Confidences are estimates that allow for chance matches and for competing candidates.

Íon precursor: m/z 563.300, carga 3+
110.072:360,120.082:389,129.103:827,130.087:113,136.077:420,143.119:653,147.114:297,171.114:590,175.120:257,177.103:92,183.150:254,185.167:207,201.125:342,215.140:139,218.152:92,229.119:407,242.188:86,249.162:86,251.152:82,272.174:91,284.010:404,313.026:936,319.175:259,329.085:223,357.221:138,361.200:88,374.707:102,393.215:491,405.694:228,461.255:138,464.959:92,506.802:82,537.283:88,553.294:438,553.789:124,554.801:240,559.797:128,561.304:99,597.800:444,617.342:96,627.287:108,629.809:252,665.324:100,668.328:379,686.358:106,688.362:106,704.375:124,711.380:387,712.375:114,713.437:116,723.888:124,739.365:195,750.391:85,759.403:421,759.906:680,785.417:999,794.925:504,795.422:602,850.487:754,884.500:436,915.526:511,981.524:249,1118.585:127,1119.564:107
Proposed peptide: VAASQIHMPGHVEALK
Confidence: strong, 90%
Alternatives: none close
Modifications: none | Calculated mass: 1686.8876 Da | Protein match: Cartilage intermediate layer protein 2 (CILP2, Q8IUL8) | Precursor neutral mass: 1686.878 Da
Assigned peaks:
m/z 110.07: Imm-H
m/z 129.10: y1-H2O
m/z 130.09: y1-NH3
m/z 143.12: a2
m/z 147.11: y1
m/z 171.11: b2
m/z 242.19: y2-H2O
m/z 553.29: b6-NH3
m/z 559.80: y10²⁺
m/z 723.89: y13²⁺
m/z 750.39: y14-H2O²⁺
m/z 759.40: y14²⁺
m/z 759.91: y14²⁺ isotope
m/z 794.93: y15²⁺
m/z 795.42: y15²⁺ isotope
m/z 850.49: y8
m/z 981.52: y9
m/z 1118.59: y10

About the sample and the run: Organism(s): Homo sapiens. Digestion enzyme: trypsin. The peptide ions were fragmented by HCD.